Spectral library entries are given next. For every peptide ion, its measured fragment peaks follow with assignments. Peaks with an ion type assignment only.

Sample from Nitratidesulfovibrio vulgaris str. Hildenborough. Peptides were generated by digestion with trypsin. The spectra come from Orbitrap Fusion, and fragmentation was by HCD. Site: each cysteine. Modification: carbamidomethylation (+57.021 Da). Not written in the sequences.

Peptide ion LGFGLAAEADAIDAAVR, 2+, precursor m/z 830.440
1101.558[1000] y11
1172.596[997] y12
901.478[744] y9
1030.520[647] y10
416.263[434] y4
120.081[364] F immonium
715.412[352] y7
375.202[270] b4
1342.695[160] y14
347.210[135] a4
175.119[117] y1
262.119[106] internal-GFG
242.151[86] internal-GLA
Certainty: 99%